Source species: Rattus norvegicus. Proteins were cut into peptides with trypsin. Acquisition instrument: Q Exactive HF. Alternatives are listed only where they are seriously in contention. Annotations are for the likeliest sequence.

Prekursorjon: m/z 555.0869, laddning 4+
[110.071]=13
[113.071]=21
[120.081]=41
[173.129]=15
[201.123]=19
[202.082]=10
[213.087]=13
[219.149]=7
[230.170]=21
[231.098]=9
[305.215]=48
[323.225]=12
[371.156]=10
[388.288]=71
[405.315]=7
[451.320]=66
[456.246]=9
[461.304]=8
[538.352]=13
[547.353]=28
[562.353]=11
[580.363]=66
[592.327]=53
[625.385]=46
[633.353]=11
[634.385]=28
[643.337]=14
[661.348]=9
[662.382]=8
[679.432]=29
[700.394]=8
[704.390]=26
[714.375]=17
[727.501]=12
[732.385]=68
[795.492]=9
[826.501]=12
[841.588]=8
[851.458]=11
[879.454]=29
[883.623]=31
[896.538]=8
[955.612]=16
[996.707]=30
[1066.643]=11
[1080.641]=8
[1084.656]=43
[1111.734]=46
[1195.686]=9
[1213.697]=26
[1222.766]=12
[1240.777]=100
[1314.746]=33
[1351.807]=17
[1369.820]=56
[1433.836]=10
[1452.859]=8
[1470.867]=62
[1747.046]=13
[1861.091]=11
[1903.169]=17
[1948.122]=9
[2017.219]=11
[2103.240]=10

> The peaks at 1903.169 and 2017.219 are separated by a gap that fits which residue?
Here the gap is 114.050, a match for asparagine (N) with its residue mass of 114.043.

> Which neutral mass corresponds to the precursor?
Subtract 1.00728 from the m/z and multiply the result by 4: 2216.318 Da.

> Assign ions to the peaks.
173.129	a2
201.123	b2
305.215	cleaved tag
451.320	y1
634.385	int(SNK[TMTpro])
883.623	y2
996.707	y3
1111.734	y4
1222.766	y5-H2O
1240.777	y5
1351.807	y6-H2O
1369.820	y6
1452.859	y7-H2O
1470.867	y7
1903.169	y8
2017.219	y9

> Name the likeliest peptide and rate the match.
LSNK[TMTpro]TEEDIK[TMTpro]K[TMTpro]
Assignment confidence: near certain, 99%

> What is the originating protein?
Growth arrest-specific protein 7 (Gas7, O55148), residues 307 to 317.